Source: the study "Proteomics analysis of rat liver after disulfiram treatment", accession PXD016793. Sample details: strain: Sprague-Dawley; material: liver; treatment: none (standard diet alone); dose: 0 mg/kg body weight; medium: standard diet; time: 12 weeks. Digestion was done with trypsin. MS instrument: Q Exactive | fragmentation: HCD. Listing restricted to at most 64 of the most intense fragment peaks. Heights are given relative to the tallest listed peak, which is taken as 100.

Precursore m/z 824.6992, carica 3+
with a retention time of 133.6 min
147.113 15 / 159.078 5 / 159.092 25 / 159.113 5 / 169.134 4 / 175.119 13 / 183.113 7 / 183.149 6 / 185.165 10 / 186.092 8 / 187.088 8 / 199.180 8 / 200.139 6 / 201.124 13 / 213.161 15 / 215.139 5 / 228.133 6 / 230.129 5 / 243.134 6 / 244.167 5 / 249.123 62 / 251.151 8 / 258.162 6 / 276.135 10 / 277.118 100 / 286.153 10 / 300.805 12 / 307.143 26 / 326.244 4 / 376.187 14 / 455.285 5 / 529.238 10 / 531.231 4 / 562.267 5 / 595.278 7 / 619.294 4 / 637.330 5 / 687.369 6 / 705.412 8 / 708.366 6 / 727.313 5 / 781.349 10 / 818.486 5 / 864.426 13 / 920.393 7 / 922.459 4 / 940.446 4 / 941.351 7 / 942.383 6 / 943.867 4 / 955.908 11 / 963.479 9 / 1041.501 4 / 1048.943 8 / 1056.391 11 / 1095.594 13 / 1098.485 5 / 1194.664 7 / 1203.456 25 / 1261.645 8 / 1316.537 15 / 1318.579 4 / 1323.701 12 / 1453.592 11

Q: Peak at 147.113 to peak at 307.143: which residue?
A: That is a gap of 160.030, so it matches cysteine (C) with carbamidomethylation (residue mass 160.031).

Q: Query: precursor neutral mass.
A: The value is 2471.076 Da, the product of (m/z − 1.00728) and 3.

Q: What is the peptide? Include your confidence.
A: FEVWASADLHIFDC[+57.0215]NC[+57.0215]SIC[+57.0215]K [0.99]

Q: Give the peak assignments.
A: 147.113 y1+ +K | 307.143 y2+ +C[+57.0215] | 941.351 y7+ | 1056.391 y8+ +D | 1203.456 y9+ +F | 1316.537 y10+ +I | 1453.592 y11+ +H | 727.313 y11++ | 920.393 y15++ | 955.908 y16++ +A | 1048.943 y17++ +W | 1098.485 y18++ +V | 277.118 b2+ +FE | 376.187 b3+ +V | 562.267 b4+ +W | 249.123 a2+ | 159.078 internal AS | 183.113 internal SI-H2O | 201.124 internal SI | 251.151 internal LH | 286.153 internal VW | 159.092 immonium W
Probably co-isolated: VLIEVNYLGTVSLTK, 2+, precursor 824.98. Ions: 213.161 b2+ | 326.244 b3+ | 455.285 b4+ | 705.412 y7+ | 1194.664 y11+